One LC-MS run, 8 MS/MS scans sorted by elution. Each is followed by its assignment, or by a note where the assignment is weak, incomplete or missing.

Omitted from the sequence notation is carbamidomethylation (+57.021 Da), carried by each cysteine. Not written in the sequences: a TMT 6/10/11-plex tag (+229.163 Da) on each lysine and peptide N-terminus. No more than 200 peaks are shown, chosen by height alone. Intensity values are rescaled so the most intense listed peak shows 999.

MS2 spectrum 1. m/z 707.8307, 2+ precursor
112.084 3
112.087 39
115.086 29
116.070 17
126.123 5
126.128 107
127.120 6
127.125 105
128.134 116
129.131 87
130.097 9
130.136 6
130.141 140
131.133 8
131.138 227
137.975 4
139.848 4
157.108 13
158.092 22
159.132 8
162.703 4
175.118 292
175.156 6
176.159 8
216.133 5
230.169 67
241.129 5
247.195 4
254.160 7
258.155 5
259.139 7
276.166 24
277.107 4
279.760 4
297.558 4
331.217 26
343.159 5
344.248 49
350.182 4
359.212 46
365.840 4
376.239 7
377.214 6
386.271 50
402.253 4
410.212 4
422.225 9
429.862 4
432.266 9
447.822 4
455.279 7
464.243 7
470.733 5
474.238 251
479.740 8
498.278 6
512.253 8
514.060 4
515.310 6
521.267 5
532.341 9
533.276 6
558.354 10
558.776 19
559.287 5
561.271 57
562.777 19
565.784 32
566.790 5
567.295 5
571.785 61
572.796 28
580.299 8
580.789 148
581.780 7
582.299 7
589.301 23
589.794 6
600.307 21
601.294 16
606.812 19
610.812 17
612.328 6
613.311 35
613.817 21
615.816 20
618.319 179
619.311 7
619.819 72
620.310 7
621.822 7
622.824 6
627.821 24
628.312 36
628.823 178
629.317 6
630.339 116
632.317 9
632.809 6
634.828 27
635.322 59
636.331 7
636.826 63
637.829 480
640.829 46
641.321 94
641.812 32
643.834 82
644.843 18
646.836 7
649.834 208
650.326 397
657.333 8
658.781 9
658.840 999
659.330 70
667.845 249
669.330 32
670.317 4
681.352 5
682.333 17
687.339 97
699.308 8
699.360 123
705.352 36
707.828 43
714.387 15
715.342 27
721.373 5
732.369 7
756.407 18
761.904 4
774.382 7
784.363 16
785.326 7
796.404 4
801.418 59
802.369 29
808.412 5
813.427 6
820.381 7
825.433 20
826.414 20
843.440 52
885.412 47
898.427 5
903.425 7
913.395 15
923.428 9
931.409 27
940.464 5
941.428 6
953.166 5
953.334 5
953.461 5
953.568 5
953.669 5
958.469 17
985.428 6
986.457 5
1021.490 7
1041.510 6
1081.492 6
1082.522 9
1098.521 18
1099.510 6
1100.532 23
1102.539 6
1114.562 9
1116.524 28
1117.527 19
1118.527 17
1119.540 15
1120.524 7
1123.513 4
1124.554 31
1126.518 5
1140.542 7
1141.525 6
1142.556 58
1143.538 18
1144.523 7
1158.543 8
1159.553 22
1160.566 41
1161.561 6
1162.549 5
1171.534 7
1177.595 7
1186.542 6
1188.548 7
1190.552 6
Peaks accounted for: 658.840 precursor-H3PO4²⁺, 175.118 y1, 474.238 b2, 131.138 reporter ion, 130.141 reporter ion, 128.134 reporter ion, 126.128 reporter ion, 127.125 reporter ion, 129.131 reporter ion, 230.169 intact tag, 571.785 b9-H3PO4²⁺, 1142.556 b9-H3PO4, 561.271 b3, 843.440 y8-H3PO4, 885.412 b7-H2O, 359.212 b1, 707.828 precursor²⁺, 112.087 imm(R-NH3), 802.369 b6, 715.342 b5, 331.217 y2, 158.092 y1-NH3, 756.407 y7-H3PO4, 958.469 y9-H3PO4, 784.363 b6-H2O, 157.108 y1-H2O, 422.225 y8-H3PO4²⁺, 131.133 reporter ion, 699.308 precursor-NH3²⁺, 479.740 y9-H3PO4²⁺, 774.382 a6, 903.425 b7, 130.136 reporter ion, 533.276 a3, 127.120 reporter ion, 126.123 reporter ion, 986.457 b8-H3PO4, 343.159 internal-PGST
Candidates:
1. EDSPGSTT[+79.9663]RR (tentative)
2. EDSPGST[+79.9663]TRR (tentative)
3. EDSPGS[+79.9663]TTRR (doubtful)
Localization is not certain.
Protein match: RIB72 protein (CHLRE_02g091700v5, Q8LKK4)

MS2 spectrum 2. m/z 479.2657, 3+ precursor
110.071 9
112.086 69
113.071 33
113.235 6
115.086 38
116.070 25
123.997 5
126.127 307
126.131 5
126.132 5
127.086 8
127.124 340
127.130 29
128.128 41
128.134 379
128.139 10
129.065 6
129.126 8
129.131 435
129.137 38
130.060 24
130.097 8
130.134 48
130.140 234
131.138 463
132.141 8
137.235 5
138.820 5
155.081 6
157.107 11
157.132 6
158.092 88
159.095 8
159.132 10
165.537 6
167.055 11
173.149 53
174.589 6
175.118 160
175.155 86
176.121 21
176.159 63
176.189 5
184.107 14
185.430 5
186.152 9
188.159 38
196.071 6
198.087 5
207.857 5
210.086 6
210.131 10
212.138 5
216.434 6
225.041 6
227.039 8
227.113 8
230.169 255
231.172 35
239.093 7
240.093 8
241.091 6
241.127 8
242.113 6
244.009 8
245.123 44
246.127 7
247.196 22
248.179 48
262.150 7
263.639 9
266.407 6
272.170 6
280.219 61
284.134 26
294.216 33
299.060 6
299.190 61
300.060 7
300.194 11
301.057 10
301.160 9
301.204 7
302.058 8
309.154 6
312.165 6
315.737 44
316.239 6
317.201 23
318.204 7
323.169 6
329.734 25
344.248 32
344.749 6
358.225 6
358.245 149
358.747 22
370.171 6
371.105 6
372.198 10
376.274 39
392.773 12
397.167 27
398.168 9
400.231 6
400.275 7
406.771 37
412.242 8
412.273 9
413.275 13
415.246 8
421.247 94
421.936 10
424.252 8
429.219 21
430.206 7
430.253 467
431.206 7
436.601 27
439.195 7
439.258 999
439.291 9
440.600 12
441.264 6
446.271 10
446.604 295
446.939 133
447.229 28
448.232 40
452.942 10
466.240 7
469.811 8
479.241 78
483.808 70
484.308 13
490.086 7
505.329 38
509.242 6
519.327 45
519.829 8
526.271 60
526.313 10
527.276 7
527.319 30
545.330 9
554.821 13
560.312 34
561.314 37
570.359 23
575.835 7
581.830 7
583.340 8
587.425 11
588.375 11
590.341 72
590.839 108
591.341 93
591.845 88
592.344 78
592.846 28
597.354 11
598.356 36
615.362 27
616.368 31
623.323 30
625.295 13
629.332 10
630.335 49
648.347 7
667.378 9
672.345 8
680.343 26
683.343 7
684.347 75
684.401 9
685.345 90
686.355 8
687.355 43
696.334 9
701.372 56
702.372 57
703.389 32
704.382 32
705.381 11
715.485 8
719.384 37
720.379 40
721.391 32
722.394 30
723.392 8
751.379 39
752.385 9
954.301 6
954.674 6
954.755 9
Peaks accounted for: 131.138 reporter ion, 129.131 reporter ion, 128.134 reporter ion, 127.124 reporter ion, 126.127 reporter ion, 446.604 precursor-H3PO4³⁺, 230.169 intact tag, 130.140 reporter ion, 175.118 y1, 358.245 b3²⁺, 446.939 precursor-H3PO4³⁺ 13C, 158.092 y1-NH3, 483.808 b6²⁺, 112.086 imm(R-NH3), 526.271 y6-H3PO4, 130.134 reporter ion, 519.327 b7²⁺, 128.128 reporter ion, 751.379 y9-H3PO4, 129.137 reporter ion, 406.771 b4²⁺, 231.172 intact tag 13C, 294.216 b1²⁺, 623.323 y7-H3PO4, 127.130 reporter ion, 680.343 y8-H3PO4, 329.734 b2²⁺, 358.747 b3²⁺ 13C, 176.121 y1 13C, 429.219 y5-H3PO4, 484.308 b6²⁺ 13C, 157.107 y1-H2O, 587.425 b1, 128.139 reporter ion, 372.198 y4-H3PO4, 301.160 y3-H3PO4, 263.639 y6-H3PO4²⁺, 752.385 y9-H3PO4 13C, 715.485 b3, 132.141 reporter ion 13C, 519.829 b7²⁺ 13C, 159.095 y1-NH3 13C, 129.126 reporter ion, 527.276 y6-H3PO4 13C, 323.169 internal-AGPP, 312.165 y7-H3PO4²⁺, 309.154 internal-GPPG, 126.131 reporter ion, 126.132 reporter ion
Candidates:
1. KAGPPGAGS[+79.9663]R (confident)
Mass error: +0.2 ppm; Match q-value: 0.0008; Protein match: WW domain-containing protein (CHLRE_06g278234v5, A0A2K3DP80)

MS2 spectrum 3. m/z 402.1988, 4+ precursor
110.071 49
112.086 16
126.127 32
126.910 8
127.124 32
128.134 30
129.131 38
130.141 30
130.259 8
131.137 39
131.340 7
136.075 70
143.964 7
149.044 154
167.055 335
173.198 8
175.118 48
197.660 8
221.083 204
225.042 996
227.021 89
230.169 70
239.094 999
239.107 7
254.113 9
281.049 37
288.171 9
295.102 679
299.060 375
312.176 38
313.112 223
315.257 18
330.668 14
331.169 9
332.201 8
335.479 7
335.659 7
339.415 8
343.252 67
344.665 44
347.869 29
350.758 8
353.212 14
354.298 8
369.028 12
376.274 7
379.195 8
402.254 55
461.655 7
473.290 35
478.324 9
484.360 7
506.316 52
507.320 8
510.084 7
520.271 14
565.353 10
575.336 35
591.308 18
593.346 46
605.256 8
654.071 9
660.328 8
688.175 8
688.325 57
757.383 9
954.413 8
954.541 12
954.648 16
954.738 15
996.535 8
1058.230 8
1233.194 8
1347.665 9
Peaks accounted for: 136.075 imm(Y), 230.169 intact tag, 343.252 b1, 506.316 b2, 110.071 imm(H), 175.118 y1, 593.346 b3, 131.137 reporter ion, 312.176 y2, 129.131 reporter ion, 575.336 b3-H2O, 126.127 reporter ion, 127.124 reporter ion, 128.134 reporter ion, 130.141 reporter ion, 315.257 a1, 591.308 y5, 112.086 imm(R-NH3), 520.271 y4, 330.668 y6-H3PO4²⁺, 565.353 a3, 254.113 y9⁴⁺, 757.383 y7-H3PO4, 331.169 y6-H3PO4²⁺ 13C, 478.324 a2, 660.328 y6-H3PO4, 379.195 y7-H3PO4²⁺, 507.320 b2 13C
Candidates:
1. IYSASPS[+79.9663]AAHHR (tentative)
2. IYSAS[+79.9663]PSAAHHR (doubtful)
Localization is not certain.
Protein match: Flagellar associated protein (CHLRE_05g245701v5, A0A2K3DS96)

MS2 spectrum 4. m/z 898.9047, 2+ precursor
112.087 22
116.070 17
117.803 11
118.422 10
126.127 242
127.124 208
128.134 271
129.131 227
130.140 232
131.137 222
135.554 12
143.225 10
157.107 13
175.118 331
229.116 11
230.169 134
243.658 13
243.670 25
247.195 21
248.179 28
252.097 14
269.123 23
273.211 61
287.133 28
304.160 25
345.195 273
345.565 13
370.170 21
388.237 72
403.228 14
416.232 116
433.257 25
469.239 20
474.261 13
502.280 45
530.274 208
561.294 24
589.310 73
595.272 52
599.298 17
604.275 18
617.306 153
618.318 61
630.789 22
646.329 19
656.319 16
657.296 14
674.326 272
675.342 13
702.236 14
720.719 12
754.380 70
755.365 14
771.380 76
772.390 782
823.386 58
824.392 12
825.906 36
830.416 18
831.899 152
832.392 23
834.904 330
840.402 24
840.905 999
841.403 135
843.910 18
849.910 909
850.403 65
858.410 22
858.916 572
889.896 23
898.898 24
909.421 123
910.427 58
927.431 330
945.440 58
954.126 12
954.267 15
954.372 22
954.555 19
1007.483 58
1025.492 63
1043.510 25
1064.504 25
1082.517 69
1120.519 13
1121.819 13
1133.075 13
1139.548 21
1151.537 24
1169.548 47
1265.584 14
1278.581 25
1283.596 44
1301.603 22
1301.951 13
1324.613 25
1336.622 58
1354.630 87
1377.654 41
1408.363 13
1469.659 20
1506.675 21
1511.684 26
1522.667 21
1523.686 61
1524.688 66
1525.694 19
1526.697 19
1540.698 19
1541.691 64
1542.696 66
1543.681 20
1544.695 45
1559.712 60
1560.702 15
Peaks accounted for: 849.910 precursor-H3PO4²⁺, 772.390 y8, 175.118 y1, 927.431 b8-H3PO4, 345.195 b1, 674.326 b5, 128.134 reporter ion, 126.127 reporter ion, 130.140 reporter ion, 129.131 reporter ion, 131.137 reporter ion, 127.124 reporter ion, 530.274 b3, 617.306 b4, 230.169 intact tag, 416.232 b2, 1354.630 y15-H3PO4, 771.380 b6, 589.310 a4, 388.237 a2, 754.380 y8-H2O, 1082.517 y12-H3PO4, 1025.492 y11-H3PO4, 618.318 y6, 1169.548 y13-H3PO4, 502.280 a3, 1283.596 y14-H3PO4, 287.133 y2-NH3, 304.160 y2, 898.898 precursor²⁺, 561.294 y5, 840.402 b7-H2O, 889.896 precursor-H2O²⁺, 858.410 b7, 112.087 imm(R-NH3), 370.170 internal-PGGSA, 469.239 internal-PGGSAV, 646.329 a5, 830.416 a7, 599.298 b4-H2O, 656.319 b5-H2O, 403.228 y3, 755.365 y8-NH3, 657.296 b5-NH3, 474.261 y4, 675.342 y7, 157.107 y1-H2O, 229.116 internal-VE
Candidates:
1. DANSGPSS[+79.9663]PGGSAVER (confident)
Mass error: +0.4 ppm; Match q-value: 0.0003; Protein match: Uncharacterized protein (CHLRE_06g291850v5, A0A2K3DQB9)

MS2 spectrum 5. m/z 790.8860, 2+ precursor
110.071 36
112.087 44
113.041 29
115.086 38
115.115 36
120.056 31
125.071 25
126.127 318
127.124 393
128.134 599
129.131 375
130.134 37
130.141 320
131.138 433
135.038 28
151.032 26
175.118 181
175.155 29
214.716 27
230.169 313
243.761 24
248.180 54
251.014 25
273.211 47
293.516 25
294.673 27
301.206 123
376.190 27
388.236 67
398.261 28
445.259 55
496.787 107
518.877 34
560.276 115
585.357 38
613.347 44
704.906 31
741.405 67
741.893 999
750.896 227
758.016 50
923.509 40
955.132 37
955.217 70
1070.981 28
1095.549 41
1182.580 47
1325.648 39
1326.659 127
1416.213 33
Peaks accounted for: 741.893 precursor-H3PO4²⁺, 128.134 reporter ion, 131.138 reporter ion, 127.124 reporter ion, 129.131 reporter ion, 130.141 reporter ion, 126.127 reporter ion, 230.169 intact tag, 175.118 y1, 301.206 b1, 560.276 y6, 388.236 b2, 741.405 b7, 445.259 b3, 1182.580 y14-H3PO4, 273.211 a1, 613.347 b5, 112.087 imm(R-NH3), 1095.549 y13-H3PO4, 923.509 b9-H3PO4, 130.134 reporter ion, 376.190 y4
Candidates:
1. ASGPAGAIS[+79.9663]PSGGSR (confident)
Mass error: +1.0 ppm; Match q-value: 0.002; Protein match: Uncharacterized protein (CHLRE_07g325717v5, A0A2K3DJD9)

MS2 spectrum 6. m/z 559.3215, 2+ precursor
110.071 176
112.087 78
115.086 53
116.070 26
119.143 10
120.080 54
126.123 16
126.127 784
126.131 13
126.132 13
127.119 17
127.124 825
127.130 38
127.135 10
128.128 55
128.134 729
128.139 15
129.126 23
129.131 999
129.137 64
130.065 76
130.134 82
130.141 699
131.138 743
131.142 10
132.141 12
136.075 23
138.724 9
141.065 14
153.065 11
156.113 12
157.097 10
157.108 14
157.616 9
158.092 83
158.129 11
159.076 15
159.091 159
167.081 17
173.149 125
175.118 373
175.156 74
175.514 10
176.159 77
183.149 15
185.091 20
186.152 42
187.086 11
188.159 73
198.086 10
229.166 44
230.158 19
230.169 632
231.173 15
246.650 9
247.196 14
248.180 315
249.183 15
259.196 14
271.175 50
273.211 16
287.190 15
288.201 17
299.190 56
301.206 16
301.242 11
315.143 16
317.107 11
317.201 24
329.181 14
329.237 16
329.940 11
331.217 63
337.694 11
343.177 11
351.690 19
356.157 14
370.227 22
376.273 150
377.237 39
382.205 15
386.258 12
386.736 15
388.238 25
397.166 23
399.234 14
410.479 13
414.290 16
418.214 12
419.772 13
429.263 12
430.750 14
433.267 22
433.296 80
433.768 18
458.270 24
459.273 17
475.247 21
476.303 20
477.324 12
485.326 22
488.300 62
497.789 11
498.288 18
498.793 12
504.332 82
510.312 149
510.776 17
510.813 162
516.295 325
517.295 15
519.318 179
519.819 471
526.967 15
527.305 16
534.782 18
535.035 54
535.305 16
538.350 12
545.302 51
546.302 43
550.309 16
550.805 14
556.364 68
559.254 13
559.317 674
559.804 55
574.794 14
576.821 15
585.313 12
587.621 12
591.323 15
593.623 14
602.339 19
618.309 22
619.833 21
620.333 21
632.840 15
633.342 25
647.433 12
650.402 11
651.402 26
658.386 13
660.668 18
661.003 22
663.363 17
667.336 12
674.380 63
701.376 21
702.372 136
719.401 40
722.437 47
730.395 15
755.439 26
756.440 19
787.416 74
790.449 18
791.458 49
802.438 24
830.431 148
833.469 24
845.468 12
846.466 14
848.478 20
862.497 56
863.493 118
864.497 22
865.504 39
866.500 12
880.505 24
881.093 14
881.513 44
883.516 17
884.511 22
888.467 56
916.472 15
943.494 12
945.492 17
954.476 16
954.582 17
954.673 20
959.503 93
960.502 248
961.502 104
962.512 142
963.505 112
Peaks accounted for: 129.131 reporter ion, 127.124 reporter ion, 126.127 reporter ion, 131.138 reporter ion, 128.134 reporter ion, 130.141 reporter ion, 559.317 precursor²⁺, 230.169 intact tag, 175.118 y1, 516.295 b3, 159.091 imm(W), 830.431 b5, 702.372 b4, 158.092 y1-NH3, 130.134 reporter ion, 112.087 imm(R-NH3), 787.416 y6, 129.137 reporter ion, 331.217 b1, 674.380 a4, 488.300 a3, 128.128 reporter ion, 271.175 y2-NH3, 127.130 reporter ion, 388.238 b2, 802.438 a5, 129.126 reporter ion, 370.227 b2-H2O, 602.339 y4, 498.288 b3-H2O, 288.201 y2, 127.119 reporter ion, 550.309 precursor-H2O²⁺, 126.123 reporter ion, 128.139 reporter ion, 730.395 y5, 517.295 b3 13C, 231.173 intact tag 13C, 157.108 y1-H2O, 399.234 y3-NH3, 126.131 reporter ion, 126.132 reporter ion, 585.313 y4-NH3, 132.141 reporter ion 13C, 127.135 reporter ion, 131.142 reporter ion
Candidates:
1. TGQWQLR (confident)
Mass error: +3.7 ppm; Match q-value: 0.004

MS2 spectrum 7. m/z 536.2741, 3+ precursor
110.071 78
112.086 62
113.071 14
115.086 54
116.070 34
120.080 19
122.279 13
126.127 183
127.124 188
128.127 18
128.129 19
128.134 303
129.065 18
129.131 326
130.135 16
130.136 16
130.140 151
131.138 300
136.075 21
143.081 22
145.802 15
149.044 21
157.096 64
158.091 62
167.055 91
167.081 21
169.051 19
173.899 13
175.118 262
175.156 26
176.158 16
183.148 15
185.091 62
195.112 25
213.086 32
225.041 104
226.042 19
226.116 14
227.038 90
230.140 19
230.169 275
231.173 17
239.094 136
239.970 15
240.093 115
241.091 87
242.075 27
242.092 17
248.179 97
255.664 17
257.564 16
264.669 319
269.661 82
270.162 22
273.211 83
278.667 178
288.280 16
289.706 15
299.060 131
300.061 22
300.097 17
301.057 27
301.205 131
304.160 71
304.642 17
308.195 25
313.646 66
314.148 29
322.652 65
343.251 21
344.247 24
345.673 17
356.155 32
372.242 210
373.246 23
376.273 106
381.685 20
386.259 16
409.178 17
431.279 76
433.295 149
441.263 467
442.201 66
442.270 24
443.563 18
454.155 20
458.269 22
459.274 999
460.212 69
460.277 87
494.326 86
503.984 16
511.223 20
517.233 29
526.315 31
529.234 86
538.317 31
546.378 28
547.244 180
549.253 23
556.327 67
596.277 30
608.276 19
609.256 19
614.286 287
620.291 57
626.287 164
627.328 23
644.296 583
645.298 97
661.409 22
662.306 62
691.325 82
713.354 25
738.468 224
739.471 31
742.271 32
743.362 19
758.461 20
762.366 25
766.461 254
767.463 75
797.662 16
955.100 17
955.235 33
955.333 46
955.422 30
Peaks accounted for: 459.274 b3, 644.296 y6-H3PO4, 441.263 b3-H2O, 129.131 reporter ion, 128.134 reporter ion, 131.138 reporter ion, 230.169 intact tag, 175.118 y1, 766.461 b6, 738.468 a6, 372.242 b2, 127.124 reporter ion, 126.127 reporter ion, 547.244 y5-H3PO4, 130.140 reporter ion, 301.205 b1, 645.298 y6-H3PO4 13C, 460.277 b3 13C, 273.211 a1, 431.279 a3, 767.463 b6 13C, 304.160 y2, 460.212 y4-H3PO4, 556.327 b4, 322.652 y6-H3PO4²⁺, 157.096 internal-SP-CO, 158.091 y1-NH3, 185.091 internal-SP, 112.086 imm(R-NH3), 742.271 y6, 538.317 b4-H2O, 739.471 a6 13C, 517.233 y9-H2O²⁺, 308.195 internal-PPL, 195.112 internal-PP, 344.247 a2, 442.270 b3-H2O 13C, 373.246 b2 13C, 167.081 internal-SP-H2O, 128.129 reporter ion, 743.362 y7-H3PO4, 128.127 reporter ion, 231.173 intact tag 13C, 130.136 reporter ion, 130.135 reporter ion
Candidates:
1. AASPPLVPSSS[+79.9663]ER (tentative)
2. AASPPLVPSS[+79.9663]SER (doubtful)
3. AASPPLVPS[+79.9663]SSER (doubtful)
Localization is not certain.
Protein match: Uncharacterized protein (CHLRE_11g467580v5, A0A2K3D7D0)

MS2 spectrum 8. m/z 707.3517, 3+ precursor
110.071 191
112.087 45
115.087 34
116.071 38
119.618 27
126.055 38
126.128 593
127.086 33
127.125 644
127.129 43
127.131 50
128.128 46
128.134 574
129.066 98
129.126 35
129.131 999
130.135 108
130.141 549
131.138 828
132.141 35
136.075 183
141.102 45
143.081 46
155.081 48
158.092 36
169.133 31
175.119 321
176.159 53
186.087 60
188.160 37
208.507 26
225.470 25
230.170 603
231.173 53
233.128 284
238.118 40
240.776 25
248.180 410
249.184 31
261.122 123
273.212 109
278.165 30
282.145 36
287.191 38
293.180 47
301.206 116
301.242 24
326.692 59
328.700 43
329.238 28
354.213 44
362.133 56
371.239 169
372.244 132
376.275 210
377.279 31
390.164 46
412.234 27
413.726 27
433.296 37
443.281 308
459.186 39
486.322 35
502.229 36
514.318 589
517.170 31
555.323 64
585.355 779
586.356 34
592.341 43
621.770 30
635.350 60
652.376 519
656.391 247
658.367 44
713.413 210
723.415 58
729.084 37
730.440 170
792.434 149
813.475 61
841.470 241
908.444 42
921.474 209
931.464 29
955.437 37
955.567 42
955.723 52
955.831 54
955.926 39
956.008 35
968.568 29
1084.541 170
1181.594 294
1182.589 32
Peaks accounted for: 129.131 reporter ion, 131.138 reporter ion, 585.355 b5, 127.125 reporter ion, 230.170 intact tag, 126.128 reporter ion, 514.318 b4, 128.134 reporter ion, 130.141 reporter ion, 652.376 y6, 175.119 y1, 443.281 b3, 1181.594 y11-H3PO4, 233.128 internal-PY-CO, 656.391 b6, 841.470 b8, 713.413 b7, 921.474 y9-H3PO4, 136.075 imm(Y), 1084.541 y10-H3PO4, 371.239 y3, 792.434 y8-H3PO4, 261.122 internal-PY, 301.206 b1, 273.212 a1, 130.135 reporter ion, 129.066 internal-AG, 555.323 y5, 813.475 a8, 186.087 internal-GQ, 635.350 y6-NH3, 326.692 y6²⁺, 723.415 y7, 231.173 intact tag 13C, 127.131 reporter ion, 128.128 reporter ion, 143.081 internal-AA, 390.164 internal-PYE, 112.087 imm(R-NH3), 354.213 y3-NH3, 127.129 reporter ion, 282.145 internal-PPS, 158.092 y1-NH3, 132.141 reporter ion 13C, 486.322 a4, 129.126 reporter ion, 115.087 internal-AA-CO, 586.356 b5 13C, 1182.589 y11-H3PO4 13C, 278.165 y5²⁺
Candidates:
1. AAAAAAGQPYES[+79.9663]APPSPVR (confident)
Mass error: +1.4 ppm; Protein match: Uncharacterized protein (CHLRE_06g275950v5, A0A2K3DNN1)

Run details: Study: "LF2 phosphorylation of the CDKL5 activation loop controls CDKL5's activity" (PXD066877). Species: Chlamydomonas reinhardtii. Digestion protease: trypsin. Acquired with HCD fragmentation.